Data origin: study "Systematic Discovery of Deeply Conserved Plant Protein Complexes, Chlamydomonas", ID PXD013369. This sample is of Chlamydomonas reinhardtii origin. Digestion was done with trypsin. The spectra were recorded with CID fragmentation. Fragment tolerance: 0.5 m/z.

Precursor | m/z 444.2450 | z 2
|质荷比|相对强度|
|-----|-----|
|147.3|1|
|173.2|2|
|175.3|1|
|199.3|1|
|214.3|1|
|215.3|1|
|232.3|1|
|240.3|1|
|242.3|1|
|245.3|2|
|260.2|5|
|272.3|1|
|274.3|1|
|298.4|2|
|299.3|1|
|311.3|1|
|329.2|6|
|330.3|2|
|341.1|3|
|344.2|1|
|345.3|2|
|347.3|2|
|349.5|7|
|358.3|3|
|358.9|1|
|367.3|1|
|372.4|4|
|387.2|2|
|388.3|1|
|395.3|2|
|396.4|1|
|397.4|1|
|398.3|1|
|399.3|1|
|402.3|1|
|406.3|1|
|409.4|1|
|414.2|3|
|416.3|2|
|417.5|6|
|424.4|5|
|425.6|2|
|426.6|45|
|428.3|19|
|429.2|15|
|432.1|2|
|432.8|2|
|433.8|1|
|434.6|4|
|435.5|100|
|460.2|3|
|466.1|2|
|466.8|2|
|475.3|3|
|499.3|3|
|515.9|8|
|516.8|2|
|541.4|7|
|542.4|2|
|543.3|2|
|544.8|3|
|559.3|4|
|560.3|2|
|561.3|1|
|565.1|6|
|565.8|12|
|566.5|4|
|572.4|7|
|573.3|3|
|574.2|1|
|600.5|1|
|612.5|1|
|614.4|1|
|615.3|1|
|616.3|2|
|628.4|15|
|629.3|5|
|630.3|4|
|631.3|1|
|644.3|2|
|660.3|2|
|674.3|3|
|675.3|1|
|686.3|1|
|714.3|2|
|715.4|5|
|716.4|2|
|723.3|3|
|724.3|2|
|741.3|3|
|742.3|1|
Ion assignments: 260.2 (y2); 428.3 (y4); 541.4 (y5); 715.4 (y7); 460.2 (b5); 741.3 (b8); 329.2 (b4-H2O); 723.3 (b8-H2O); 628.4 (b7 or y6); 435.5 (parent-H2O²⁺); 542.4 (y5 13C); 716.4 (y7 13C); 724.3 (b8-H2O 13C); 742.3 (b8 13C)
Best candidate: DGSSIPAIK
Conf.: confident
Formula: C38H66N10O14
Calculated mass: 886.4760 Da
Intensity explained: 42%
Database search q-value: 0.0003
From protein: Histone H1 (ch1, Q39576)
Position in protein: 45-53
Species: Chlamydomonas reinhardtii
Measured neutral mass: 886.475 Da